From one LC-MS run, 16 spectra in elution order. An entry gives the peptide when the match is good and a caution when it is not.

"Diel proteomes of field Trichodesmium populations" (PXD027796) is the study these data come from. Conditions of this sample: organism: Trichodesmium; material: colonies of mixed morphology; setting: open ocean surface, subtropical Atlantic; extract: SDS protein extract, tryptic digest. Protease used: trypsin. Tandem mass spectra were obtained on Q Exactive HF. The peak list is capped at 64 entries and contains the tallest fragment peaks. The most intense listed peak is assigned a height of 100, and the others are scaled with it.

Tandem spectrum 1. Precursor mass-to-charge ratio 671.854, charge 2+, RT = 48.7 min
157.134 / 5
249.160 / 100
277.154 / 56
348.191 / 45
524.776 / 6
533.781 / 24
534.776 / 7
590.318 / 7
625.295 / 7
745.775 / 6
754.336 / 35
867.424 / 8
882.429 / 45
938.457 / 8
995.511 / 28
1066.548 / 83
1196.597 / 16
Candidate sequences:
* YIAIKEEQAQK with a sodium ion in place of a proton (+21.982 Da) (unlocalised): highly likely, 90%
Precursor neutral mass: 1341.693 Da
Peak assignments:
157.134 / 5 unknown
249.160 / 100 a2
277.154 / 56 b2
348.191 / 45 b3
524.776 / 6 y9-H2O^2+
533.781 / 24 y9^2+
534.776 / 7 b9^2+
590.318 / 7 y10^2+
625.295 / 7 y5
745.775 / 6 unknown
754.336 / 35 y6
867.424 / 8 unknown
882.429 / 45 y7
938.457 / 8 unknown
995.511 / 28 y8
1066.548 / 83 y9
1196.597 / 16 b10

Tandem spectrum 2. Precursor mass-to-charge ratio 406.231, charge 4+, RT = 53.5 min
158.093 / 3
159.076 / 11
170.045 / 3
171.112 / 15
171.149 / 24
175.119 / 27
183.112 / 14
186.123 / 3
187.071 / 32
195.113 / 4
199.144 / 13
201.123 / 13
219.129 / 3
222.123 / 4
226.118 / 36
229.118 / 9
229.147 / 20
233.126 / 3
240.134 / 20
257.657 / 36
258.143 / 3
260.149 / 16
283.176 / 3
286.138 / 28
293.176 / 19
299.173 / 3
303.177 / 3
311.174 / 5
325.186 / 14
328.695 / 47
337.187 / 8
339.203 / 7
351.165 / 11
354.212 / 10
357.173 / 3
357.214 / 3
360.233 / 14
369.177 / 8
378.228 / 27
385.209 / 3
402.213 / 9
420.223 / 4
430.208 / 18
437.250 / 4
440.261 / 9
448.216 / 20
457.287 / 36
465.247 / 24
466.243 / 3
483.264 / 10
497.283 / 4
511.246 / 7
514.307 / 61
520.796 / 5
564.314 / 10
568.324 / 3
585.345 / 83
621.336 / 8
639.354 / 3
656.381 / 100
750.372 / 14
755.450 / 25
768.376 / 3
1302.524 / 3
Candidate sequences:
* E(me)KPQVGE(me)VAAAGPGKR: less likely, 20%
* EK(me)PQVGE(me)VAAAGPGKR: less likely, 5%
* E(me)K(me)PQVGEVAAAGPGKR: less likely, 5%
Precursor neutral mass: 1620.895 Da
Peak assignments (first sequence):
158.093 / 3 y1-NH3
159.076 / 11 unknown
170.045 / 3 unknown
171.112 / 15 internal VA
171.149 / 24 unknown
175.119 / 27 y1
183.112 / 14 unknown
186.123 / 3 internal GK
187.071 / 32 unknown
195.113 / 4 unknown
199.144 / 13 unknown
201.123 / 13 unknown
219.129 / 3 unknown
222.123 / 4 unknown
226.118 / 36 internal PQ
229.118 / 9 unknown
229.147 / 20 y4^2+
233.126 / 3 unknown
240.134 / 20 b4-H2O^2+
257.657 / 36 y5^2+
258.143 / 3 unknown
260.149 / 16 unknown
283.176 / 3 internal PGK
286.138 / 28 unknown
293.176 / 19 y6^2+
299.173 / 3 unknown
303.177 / 3 unknown
311.174 / 5 unknown
325.186 / 14 internal PQV
328.695 / 47 y7^2+
337.187 / 8 unknown
339.203 / 7 unknown
351.165 / 11 unknown
354.212 / 10 internal KPQ
357.173 / 3 unknown
357.214 / 3 unknown
360.233 / 14 y3
369.177 / 8 unknown
378.228 / 27 unknown
385.209 / 3 internal E(me)VAA
402.213 / 9 unknown
420.223 / 4 unknown
430.208 / 18 unknown
437.250 / 4 unknown
440.261 / 9 y4-NH3
448.216 / 20 unknown
457.287 / 36 y4
465.247 / 24 unknown
466.243 / 3 unknown
483.264 / 10 b15^3+
497.283 / 4 y5-NH3
511.246 / 7 unknown
514.307 / 61 y5
520.796 / 5 unknown
564.314 / 10 unknown
568.324 / 3 unknown
585.345 / 83 y6
621.336 / 8 unknown
639.354 / 3 y7-NH3
656.381 / 100 y7
750.372 / 14 unknown
755.450 / 25 unknown
768.376 / 3 unknown
1302.524 / 3 unknown

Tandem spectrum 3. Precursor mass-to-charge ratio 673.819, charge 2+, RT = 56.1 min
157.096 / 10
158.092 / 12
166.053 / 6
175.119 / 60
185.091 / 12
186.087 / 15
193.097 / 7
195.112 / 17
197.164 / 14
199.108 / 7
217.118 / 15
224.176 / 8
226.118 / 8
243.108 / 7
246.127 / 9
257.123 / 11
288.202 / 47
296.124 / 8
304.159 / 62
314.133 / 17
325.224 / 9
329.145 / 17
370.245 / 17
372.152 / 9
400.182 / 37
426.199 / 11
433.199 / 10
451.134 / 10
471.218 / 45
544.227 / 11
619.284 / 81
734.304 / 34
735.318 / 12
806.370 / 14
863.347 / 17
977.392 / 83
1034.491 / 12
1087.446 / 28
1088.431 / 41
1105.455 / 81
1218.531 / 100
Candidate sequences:
* KIQGGCFGFM(ox)SR: more likely than not, 80%
Precursor neutral mass: 1345.623 Da
Peak assignments:
157.096 / 10 unknown
158.092 / 12 y1-NH3
166.053 / 6 unknown
175.119 / 60 y1
185.091 / 12 unknown
186.087 / 15 internal QG
193.097 / 7 unknown
195.112 / 17 unknown
197.164 / 14 unknown
199.108 / 7 unknown
217.118 / 15 unknown
224.176 / 8 b2-H2O
226.118 / 8 unknown
243.108 / 7 internal QGG
246.127 / 9 unknown
257.123 / 11 unknown
288.202 / 47 unknown
296.124 / 8 unknown
304.159 / 62 unknown
314.133 / 17 unknown
325.224 / 9 unknown
329.145 / 17 unknown
370.245 / 17 b3
372.152 / 9 unknown
400.182 / 37 unknown
426.199 / 11 unknown
433.199 / 10 unknown
451.134 / 10 unknown
471.218 / 45 unknown
544.227 / 11 y10-H2O^2+
619.284 / 81 unknown
734.304 / 34 unknown
735.318 / 12 unknown
806.370 / 14 unknown
863.347 / 17 y7
977.392 / 83 y9
1034.491 / 12 unknown
1087.446 / 28 y10-H2O
1088.431 / 41 y10-NH3
1105.455 / 81 y10
1218.531 / 100 y11

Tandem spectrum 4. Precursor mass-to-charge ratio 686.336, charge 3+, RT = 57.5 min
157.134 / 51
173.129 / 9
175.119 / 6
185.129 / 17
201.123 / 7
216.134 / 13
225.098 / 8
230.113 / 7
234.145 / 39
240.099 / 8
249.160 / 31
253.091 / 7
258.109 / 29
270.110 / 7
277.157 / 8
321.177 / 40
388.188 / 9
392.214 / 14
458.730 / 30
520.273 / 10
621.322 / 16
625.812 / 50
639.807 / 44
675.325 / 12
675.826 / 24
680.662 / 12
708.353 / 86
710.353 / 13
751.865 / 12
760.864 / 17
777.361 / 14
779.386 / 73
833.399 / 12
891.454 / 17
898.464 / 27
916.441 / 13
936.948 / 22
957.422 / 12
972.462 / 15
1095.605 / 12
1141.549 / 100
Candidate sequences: no peptide assigned
Precursor neutral mass: 2055.986 Da

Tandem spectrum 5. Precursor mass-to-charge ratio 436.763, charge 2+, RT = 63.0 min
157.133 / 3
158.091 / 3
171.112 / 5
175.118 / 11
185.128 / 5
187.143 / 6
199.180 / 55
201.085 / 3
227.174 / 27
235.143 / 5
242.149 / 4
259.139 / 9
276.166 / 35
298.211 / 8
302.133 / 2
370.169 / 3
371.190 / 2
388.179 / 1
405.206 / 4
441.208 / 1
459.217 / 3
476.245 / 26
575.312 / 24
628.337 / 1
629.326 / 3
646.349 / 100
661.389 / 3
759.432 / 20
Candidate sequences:
* LIAIADTR: more likely than not, 80%
Precursor neutral mass: 871.511 Da
Peak assignments:
157.133 / 3 internal IA-CO
158.091 / 3 y1-NH3
171.112 / 5 unknown
175.118 / 11 y1
185.128 / 5 internal IA
187.143 / 6 unknown
199.180 / 55 a2
201.085 / 3 unknown
227.174 / 27 b2
235.143 / 5 unknown
242.149 / 4 unknown
259.139 / 9 y2-NH3
276.166 / 35 y2
298.211 / 8 b3
302.133 / 2 unknown
370.169 / 3 unknown
371.190 / 2 internal AIAD
388.179 / 1 unknown
405.206 / 4 unknown
441.208 / 1 unknown
459.217 / 3 unknown
476.245 / 26 unknown
575.312 / 24 y5
628.337 / 1 y6-H2O
629.326 / 3 y6-NH3
646.349 / 100 y6
661.389 / 3 unknown
759.432 / 20 y7

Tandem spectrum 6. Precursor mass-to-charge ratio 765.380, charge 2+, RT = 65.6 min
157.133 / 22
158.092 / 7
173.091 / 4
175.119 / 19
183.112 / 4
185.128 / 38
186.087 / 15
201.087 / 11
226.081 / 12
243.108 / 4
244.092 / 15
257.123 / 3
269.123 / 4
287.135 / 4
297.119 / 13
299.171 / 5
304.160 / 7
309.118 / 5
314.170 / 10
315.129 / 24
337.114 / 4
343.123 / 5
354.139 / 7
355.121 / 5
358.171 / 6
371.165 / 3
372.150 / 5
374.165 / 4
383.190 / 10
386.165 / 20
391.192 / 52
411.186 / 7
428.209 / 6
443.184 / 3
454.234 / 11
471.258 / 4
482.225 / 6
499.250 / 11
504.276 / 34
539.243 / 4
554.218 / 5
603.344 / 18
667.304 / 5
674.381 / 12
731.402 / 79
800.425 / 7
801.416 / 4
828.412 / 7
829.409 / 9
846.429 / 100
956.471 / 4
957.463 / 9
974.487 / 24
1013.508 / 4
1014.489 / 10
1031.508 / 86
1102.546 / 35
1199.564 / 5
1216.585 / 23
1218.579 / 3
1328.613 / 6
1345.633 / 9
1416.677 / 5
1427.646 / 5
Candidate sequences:
* IAENAGQN(deam)GAVISER: almost certain, 99%
Mods: deamidation on N8
Monoisotopic mass: 1528.7481 Da
Intensity explained: 89%
Precursor neutral mass: 1528.745 Da
Order not shown by the fragments: none
Peak assignments:
157.133 / 22 a2
158.092 / 7 y1-NH3
173.091 / 4 internal AE-CO
175.119 / 19 y1
183.112 / 4 unknown
185.128 / 38 b2
186.087 / 15 internal NA
201.087 / 11 internal AE
226.081 / 12 internal EN-H2O
243.108 / 4 internal NAG
244.092 / 15 internal EN
257.123 / 3 internal AGQ
269.123 / 4 unknown
287.135 / 4 y2-NH3
297.119 / 13 internal AEN-H2O
299.171 / 5 unknown
304.160 / 7 y2
309.118 / 5 unknown
314.170 / 10 b3
315.129 / 24 internal AEN
337.114 / 4 unknown
343.123 / 5 unknown
354.139 / 7 unknown
355.121 / 5 unknown
358.171 / 6 unknown
371.165 / 3 internal NAGQ
372.150 / 5 internal ENAG
374.165 / 4 y3-NH3
383.190 / 10 unknown
386.165 / 20 internal AENA
391.192 / 52 y3
411.186 / 7 b4-NH3
428.209 / 6 b4
443.184 / 3 unknown
454.234 / 11 unknown
471.258 / 4 a5
482.225 / 6 b5-NH3
499.250 / 11 b5
504.276 / 34 y4
539.243 / 4 b6-NH3
554.218 / 5 unknown
603.344 / 18 y5
667.304 / 5 b7-NH3
674.381 / 12 y6
731.402 / 79 y7
800.425 / 7 unknown
801.416 / 4 unknown
828.412 / 7 y8-H2O
829.409 / 9 y8-NH3
846.429 / 100 y8
956.471 / 4 y9-H2O
957.463 / 9 y9-NH3
974.487 / 24 y9
1013.508 / 4 unknown
1014.489 / 10 y10-NH3
1031.508 / 86 y10
1102.546 / 35 y11
1199.564 / 5 y12-NH3
1216.585 / 23 y12
1218.579 / 3 unknown
1328.613 / 6 y13-NH3
1345.633 / 9 y13
1416.677 / 5 y14
1427.646 / 5 unknown

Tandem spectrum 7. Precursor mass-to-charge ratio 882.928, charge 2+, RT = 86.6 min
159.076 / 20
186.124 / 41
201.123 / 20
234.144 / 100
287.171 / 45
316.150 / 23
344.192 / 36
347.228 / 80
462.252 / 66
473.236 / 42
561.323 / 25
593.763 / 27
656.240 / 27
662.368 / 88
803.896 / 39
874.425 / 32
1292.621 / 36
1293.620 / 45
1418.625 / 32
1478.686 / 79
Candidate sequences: unassigned
Precursor neutral mass: 1763.841 Da

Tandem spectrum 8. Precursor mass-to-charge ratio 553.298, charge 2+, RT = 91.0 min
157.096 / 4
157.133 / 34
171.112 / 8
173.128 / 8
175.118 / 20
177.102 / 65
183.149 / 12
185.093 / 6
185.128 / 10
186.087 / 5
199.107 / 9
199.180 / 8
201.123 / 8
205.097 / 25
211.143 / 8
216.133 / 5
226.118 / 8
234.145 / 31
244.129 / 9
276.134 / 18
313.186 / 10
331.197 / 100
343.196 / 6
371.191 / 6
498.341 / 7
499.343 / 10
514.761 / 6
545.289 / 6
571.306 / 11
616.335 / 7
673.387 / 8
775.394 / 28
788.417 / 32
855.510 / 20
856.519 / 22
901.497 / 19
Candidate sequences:
* GFLDKVDP(ox)AK: more likely than not, 65%
Precursor neutral mass: 1104.581 Da
Peak assignments:
157.096 / 4 internal P(ox)A-CO
157.133 / 34 unknown
171.112 / 8 unknown
173.128 / 8 unknown
175.118 / 20 unknown
177.102 / 65 a2
183.149 / 12 unknown
185.093 / 6 internal P(ox)A
185.128 / 10 unknown
186.087 / 5 unknown
199.107 / 9 unknown
199.180 / 8 unknown
201.123 / 8 y2-NH3
205.097 / 25 b2
211.143 / 8 unknown
216.133 / 5 internal DK-CO
226.118 / 8 unknown
234.145 / 31 unknown
244.129 / 9 internal DK
276.134 / 18 unknown
313.186 / 10 y3-H2O
331.197 / 100 y3
343.196 / 6 internal DKV
371.191 / 6 unknown
498.341 / 7 unknown
499.343 / 10 unknown
514.761 / 6 unknown
545.289 / 6 y5
571.306 / 11 unknown
616.335 / 7 unknown
673.387 / 8 y6
775.394 / 28 b7
788.417 / 32 y7
855.510 / 20 unknown
856.519 / 22 unknown
901.497 / 19 y8

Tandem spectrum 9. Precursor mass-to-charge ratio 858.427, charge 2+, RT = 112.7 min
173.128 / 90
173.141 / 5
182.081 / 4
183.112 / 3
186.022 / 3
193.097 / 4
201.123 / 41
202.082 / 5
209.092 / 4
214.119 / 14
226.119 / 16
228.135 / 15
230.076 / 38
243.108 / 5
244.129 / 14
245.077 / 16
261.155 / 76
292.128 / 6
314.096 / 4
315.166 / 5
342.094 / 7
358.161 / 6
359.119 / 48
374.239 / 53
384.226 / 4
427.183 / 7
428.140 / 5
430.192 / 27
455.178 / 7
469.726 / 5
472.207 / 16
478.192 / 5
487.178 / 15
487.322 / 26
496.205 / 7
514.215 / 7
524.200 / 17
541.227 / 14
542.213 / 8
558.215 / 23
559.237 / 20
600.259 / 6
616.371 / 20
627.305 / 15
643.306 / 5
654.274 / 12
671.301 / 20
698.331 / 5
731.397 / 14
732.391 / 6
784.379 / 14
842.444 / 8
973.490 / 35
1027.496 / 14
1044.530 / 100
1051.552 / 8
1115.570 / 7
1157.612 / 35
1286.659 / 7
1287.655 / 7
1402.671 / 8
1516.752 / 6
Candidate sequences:
* SLNDEIANQDE(me)VINK: about even, 40%
Precursor neutral mass: 1714.839 Da
Peak assignments:
173.128 / 90 a2
173.141 / 5 unknown
182.081 / 4 unknown
183.112 / 3 b2-H2O
186.022 / 3 unknown
193.097 / 4 unknown
201.123 / 41 b2
202.082 / 5 internal ND-CO
209.092 / 4 unknown
214.119 / 14 unknown
226.119 / 16 unknown
228.135 / 15 internal LN
230.076 / 38 internal ND
243.108 / 5 internal NQ
244.129 / 14 y2-NH3
245.077 / 16 internal DE
261.155 / 76 y2
292.128 / 6 unknown
314.096 / 4 unknown
315.166 / 5 b3
342.094 / 7 unknown
358.161 / 6 internal DEI
359.119 / 48 internal NDE
374.239 / 53 y3
384.226 / 4 unknown
427.183 / 7 unknown
428.140 / 5 unknown
430.192 / 27 b4
455.178 / 7 unknown
469.726 / 5 unknown
472.207 / 16 internal LNDE
478.192 / 5 unknown
487.178 / 15 unknown
487.322 / 26 unknown
496.205 / 7 unknown
514.215 / 7 unknown
524.200 / 17 unknown
541.227 / 14 b5-H2O
542.213 / 8 b5-NH3
558.215 / 23 unknown
559.237 / 20 b5
600.259 / 6 unknown
616.371 / 20 y5
627.305 / 15 unknown
643.306 / 5 unknown
654.274 / 12 unknown
671.301 / 20 unknown
698.331 / 5 unknown
731.397 / 14 y6
732.391 / 6 unknown
784.379 / 14 unknown
842.444 / 8 unknown
973.490 / 35 y8
1027.496 / 14 y9-NH3
1044.530 / 100 y9
1051.552 / 8 unknown
1115.570 / 7 unknown
1157.612 / 35 y10
1286.659 / 7 y11
1287.655 / 7 y11 isotope
1402.671 / 8 unknown
1516.752 / 6 unknown

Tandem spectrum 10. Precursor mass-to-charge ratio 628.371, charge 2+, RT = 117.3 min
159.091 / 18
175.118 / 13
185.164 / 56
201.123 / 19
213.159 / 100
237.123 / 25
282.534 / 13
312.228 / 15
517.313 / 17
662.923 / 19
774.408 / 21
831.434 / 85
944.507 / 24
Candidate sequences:
* VLVLGGAEGATLR: highly likely, 85%
Mods: none
Monoisotopic mass: 1254.7296 Da
Intensity explained: 78%
Precursor neutral mass: 1254.727 Da
Order not shown by the fragments: V1-L2, G6-E8, G9-L12
Peak assignments:
159.091 / 18 unknown
175.118 / 13 y1
185.164 / 56 a2
201.123 / 19 unknown
213.159 / 100 b2
237.123 / 25 unknown
282.534 / 13 unknown
312.228 / 15 b3
517.313 / 17 y5
662.923 / 19 unknown
774.408 / 21 y8
831.434 / 85 y9
944.507 / 24 y10

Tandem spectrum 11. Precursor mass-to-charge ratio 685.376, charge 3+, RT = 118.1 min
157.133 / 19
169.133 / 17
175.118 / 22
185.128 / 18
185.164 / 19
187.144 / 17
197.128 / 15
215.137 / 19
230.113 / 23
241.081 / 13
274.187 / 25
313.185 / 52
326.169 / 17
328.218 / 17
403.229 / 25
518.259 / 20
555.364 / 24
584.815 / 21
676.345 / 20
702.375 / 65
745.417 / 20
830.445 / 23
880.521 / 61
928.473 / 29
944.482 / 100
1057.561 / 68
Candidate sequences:
* QTLE(me)GK(me)IAQLNQAIDEVR: more likely than not, 80%
Precursor neutral mass: 2053.106 Da
Peak assignments:
157.133 / 19 internal IA-CO
169.133 / 17 unknown
175.118 / 22 y1
185.128 / 18 internal IA
185.164 / 19 unknown
187.144 / 17 internal TL-CO
197.128 / 15 internal TL-H2O
215.137 / 19 internal TL
230.113 / 23 b2
241.081 / 13 unknown
274.187 / 25 y2
313.185 / 52 internal IAQ
326.169 / 17 b3-NH3
328.218 / 17 unknown
403.229 / 25 y3
518.259 / 20 y4
555.364 / 24 unknown
584.815 / 21 unknown
676.345 / 20 unknown
702.375 / 65 y6
745.417 / 20 unknown
830.445 / 23 unknown
880.521 / 61 unknown
928.473 / 29 unknown
944.482 / 100 y8
1057.561 / 68 y9

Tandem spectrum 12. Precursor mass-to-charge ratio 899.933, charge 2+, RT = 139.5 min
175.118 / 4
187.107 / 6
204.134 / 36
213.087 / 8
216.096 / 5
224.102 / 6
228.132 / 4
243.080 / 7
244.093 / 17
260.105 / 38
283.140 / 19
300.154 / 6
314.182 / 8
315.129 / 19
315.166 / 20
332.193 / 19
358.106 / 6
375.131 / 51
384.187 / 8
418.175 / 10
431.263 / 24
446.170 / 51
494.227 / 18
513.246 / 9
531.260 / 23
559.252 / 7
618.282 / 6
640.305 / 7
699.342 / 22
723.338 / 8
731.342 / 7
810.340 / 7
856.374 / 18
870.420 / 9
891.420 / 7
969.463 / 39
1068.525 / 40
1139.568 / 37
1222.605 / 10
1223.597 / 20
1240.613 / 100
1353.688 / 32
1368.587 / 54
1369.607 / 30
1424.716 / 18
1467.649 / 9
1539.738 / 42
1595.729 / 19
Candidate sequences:
* MQDAITAVINSSDVQGK plus a sodium ion in place of a proton (+21.982 Da), site not determined: highly likely, 90%
Precursor neutral mass: 1797.851 Da
Peak assignments:
175.118 / 4 unknown
187.107 / 6 y2-NH3
204.134 / 36 y2
213.087 / 8 unknown
216.096 / 5 internal QD-CO
224.102 / 6 unknown
228.132 / 4 internal IN
243.080 / 7 b2-NH3
244.093 / 17 internal QD
260.105 / 38 b2
283.140 / 19 unknown
300.154 / 6 internal DAI
314.182 / 8 y3-H2O
315.129 / 19 internal QDA
315.166 / 20 y3-NH3
332.193 / 19 y3
358.106 / 6 b3-NH3
375.131 / 51 b3
384.187 / 8 unknown
418.175 / 10 a4
431.263 / 24 y4
446.170 / 51 b4
494.227 / 18 unknown
513.246 / 9 unknown
531.260 / 23 a5
559.252 / 7 b5
618.282 / 6 unknown
640.305 / 7 unknown
699.342 / 22 unknown
723.338 / 8 unknown
731.342 / 7 b7
810.340 / 7 unknown
856.374 / 18 y8
870.420 / 9 unknown
891.420 / 7 p-NH3^2+
969.463 / 39 y9
1068.525 / 40 y10
1139.568 / 37 y11
1222.605 / 10 y12-H2O
1223.597 / 20 y12-NH3
1240.613 / 100 y12
1353.688 / 32 y13
1368.587 / 54 b13
1369.607 / 30 unknown
1424.716 / 18 y14
1467.649 / 9 b14
1539.738 / 42 y15
1595.729 / 19 b15

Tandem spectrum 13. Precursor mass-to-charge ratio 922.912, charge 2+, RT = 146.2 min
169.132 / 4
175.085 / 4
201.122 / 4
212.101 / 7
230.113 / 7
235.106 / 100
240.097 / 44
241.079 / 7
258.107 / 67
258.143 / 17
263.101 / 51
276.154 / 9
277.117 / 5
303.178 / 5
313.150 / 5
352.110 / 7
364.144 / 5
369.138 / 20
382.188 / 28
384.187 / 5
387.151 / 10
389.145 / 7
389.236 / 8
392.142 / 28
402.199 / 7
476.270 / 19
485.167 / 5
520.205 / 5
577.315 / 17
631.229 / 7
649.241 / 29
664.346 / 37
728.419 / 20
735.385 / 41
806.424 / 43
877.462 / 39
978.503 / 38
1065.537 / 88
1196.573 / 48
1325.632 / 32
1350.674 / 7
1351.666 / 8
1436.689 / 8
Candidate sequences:
* DFEQEM(ox)ATAAASTSLEK: almost certain, 99%
Mods: oxidation on M6
Monoisotopic mass: 1843.8146 Da
Intensity explained: 77%
Precursor neutral mass: 1843.809 Da
Cleavage: one end was not made by the enzyme
Order not shown by the fragments: D1-F2, M6-A7, E16-K17
Peak assignments:
169.132 / 4 unknown
175.085 / 4 unknown
201.122 / 4 internal SL
212.101 / 7 internal AAS-H2O
230.113 / 7 internal AAS
235.106 / 100 a2
240.097 / 44 internal EQ-H2O
241.079 / 7 unknown
258.107 / 67 internal EQ
258.143 / 17 y2-H2O
263.101 / 51 b2
276.154 / 9 y2
277.117 / 5 internal FE
303.178 / 5 unknown
313.150 / 5 unknown
352.110 / 7 unknown
364.144 / 5 a3
369.138 / 20 internal EQE-H2O
382.188 / 28 unknown
384.187 / 5 unknown
387.151 / 10 internal EQE
389.145 / 7 unknown
389.236 / 8 y3
392.142 / 28 b3
402.199 / 7 unknown
476.270 / 19 y4
485.167 / 5 unknown
520.205 / 5 b4
577.315 / 17 y5
631.229 / 7 b5-H2O
649.241 / 29 b5
664.346 / 37 y6
728.419 / 20 unknown
735.385 / 41 y7
806.424 / 43 y8
877.462 / 39 y9
978.503 / 38 y10
1065.537 / 88 unknown
1196.573 / 48 y12
1325.632 / 32 y13
1350.674 / 7 unknown
1351.666 / 8 unknown
1436.689 / 8 unknown

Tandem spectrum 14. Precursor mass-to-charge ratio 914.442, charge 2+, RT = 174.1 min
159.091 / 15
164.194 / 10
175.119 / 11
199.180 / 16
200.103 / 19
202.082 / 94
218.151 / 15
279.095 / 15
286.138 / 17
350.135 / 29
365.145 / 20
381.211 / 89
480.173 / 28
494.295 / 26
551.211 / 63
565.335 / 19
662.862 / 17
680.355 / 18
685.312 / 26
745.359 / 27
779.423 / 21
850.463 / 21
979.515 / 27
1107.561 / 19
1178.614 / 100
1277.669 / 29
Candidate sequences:
* SNYDAVAQEAVDAIYAK: almost certain, 99%
Mods: none
Monoisotopic mass: 1826.8687 Da
Intensity explained: 84%
Precursor neutral mass: 1826.869 Da
Cleavage: one end was not made by the enzyme
Order not shown by the fragments: S1-N2, A16-K17
Peak assignments:
159.091 / 15 unknown
164.194 / 10 unknown
175.119 / 11 unknown
199.180 / 16 unknown
200.103 / 19 internal AQ
202.082 / 94 b2
218.151 / 15 y2
279.095 / 15 internal YD
286.138 / 17 internal DAV
350.135 / 29 internal YDA
365.145 / 20 b3
381.211 / 89 y3
480.173 / 28 b4
494.295 / 26 y4
551.211 / 63 b5
565.335 / 19 y5
662.862 / 17 unknown
680.355 / 18 y6
685.312 / 26 unknown
745.359 / 27 unknown
779.423 / 21 y7
850.463 / 21 y8
979.515 / 27 y9
1107.561 / 19 y10
1178.614 / 100 y11
1277.669 / 29 y12

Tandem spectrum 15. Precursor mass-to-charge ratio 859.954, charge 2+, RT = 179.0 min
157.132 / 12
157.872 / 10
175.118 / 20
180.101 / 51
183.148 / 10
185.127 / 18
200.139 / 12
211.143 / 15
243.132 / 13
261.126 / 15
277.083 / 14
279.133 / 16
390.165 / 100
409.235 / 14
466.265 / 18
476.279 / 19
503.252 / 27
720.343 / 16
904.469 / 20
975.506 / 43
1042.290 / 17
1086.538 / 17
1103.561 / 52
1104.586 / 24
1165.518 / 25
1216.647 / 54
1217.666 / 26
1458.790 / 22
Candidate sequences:
* VM(ox)E(me)LLQAAIED(me)TVSR: less likely, 15%
* VM(ox)E(me)LLQAAIE(me)DTVSR: less likely, 10%
Precursor neutral mass: 1717.893 Da
Peak assignments (first sequence):
157.132 / 12 internal AI-CO
157.872 / 10 unknown
175.118 / 20 y1
180.101 / 51 unknown
183.148 / 10 unknown
185.127 / 18 internal AI
200.139 / 12 unknown
211.143 / 15 unknown
243.132 / 13 internal IE
261.126 / 15 unknown
277.083 / 14 unknown
279.133 / 16 unknown
390.165 / 100 b3
409.235 / 14 unknown
466.265 / 18 unknown
476.279 / 19 unknown
503.252 / 27 b4
720.343 / 16 y6
904.469 / 20 y8
975.506 / 43 y9
1042.290 / 17 unknown
1086.538 / 17 y10-NH3
1103.561 / 52 y10
1104.586 / 24 unknown
1165.518 / 25 unknown
1216.647 / 54 y11
1217.666 / 26 unknown
1458.790 / 22 unknown

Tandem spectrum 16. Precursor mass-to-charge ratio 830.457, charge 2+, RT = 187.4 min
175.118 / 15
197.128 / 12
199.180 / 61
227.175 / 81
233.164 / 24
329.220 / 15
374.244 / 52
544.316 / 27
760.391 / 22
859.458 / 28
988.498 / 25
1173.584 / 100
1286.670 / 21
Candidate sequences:
* IIFLGQEVTD(me)GLANR: about even, 60%
* IIFLGQEVTDGLANR(me): less likely, 20%
Precursor neutral mass: 1658.899 Da
Peak assignments (first sequence):
175.118 / 15 y1
197.128 / 12 unknown
199.180 / 61 a2
227.175 / 81 b2
233.164 / 24 unknown
329.220 / 15 unknown
374.244 / 52 b3
544.316 / 27 unknown
760.391 / 22 y7
859.458 / 28 y8
988.498 / 25 y9
1173.584 / 100 y11
1286.670 / 21 y12